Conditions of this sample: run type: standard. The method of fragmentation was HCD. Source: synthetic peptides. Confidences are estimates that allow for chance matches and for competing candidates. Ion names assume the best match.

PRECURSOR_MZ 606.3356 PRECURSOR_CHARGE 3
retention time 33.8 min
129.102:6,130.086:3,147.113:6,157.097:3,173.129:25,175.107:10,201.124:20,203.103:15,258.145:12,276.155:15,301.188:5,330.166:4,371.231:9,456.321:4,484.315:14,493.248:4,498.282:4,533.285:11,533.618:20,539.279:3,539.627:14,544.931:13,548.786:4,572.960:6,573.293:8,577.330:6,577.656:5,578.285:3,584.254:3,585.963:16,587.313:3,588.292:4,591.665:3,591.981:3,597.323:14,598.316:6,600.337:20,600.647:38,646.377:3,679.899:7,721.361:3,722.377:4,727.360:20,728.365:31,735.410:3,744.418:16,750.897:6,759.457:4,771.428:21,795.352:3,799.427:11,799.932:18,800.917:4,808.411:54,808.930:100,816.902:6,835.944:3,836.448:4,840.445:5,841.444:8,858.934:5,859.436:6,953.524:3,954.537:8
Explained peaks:
* 147.113 = y1
* 276.155 = y2
* 203.103 = y3²⁺
* 646.377 = y5
* 759.457 = y6
* 679.899 = y11²⁺
* 744.418 = y12²⁺
* 539.627 = y13³⁺
* 201.124 = b2
* 330.166 = b3
* 771.428 = b13²⁺
* 835.944 = b14²⁺
* 129.102 = y1-H2O
* 130.086 = y1-NH3
* 258.145 = y2-H2O
* 371.231 = y6-H2O²⁺
* 735.410 = y12-H2O²⁺
* 799.932 = y13-H2O²⁺
* 173.129 = a2
* 600.337 = precursor-H2O³⁺
* 484.315 = int(LKLE)
* 836.448 = b14²⁺ 13C
Possible sequences:
* SLEETKEQILKLEEK [secure, 99%]
Mods: none | Molecular formula: C79H137N19O29 | Calculated mass: 1815.9830 Da | Intensity explained: 34% | Order not shown by the fragments: S1-L2, T5-I9, K11-L12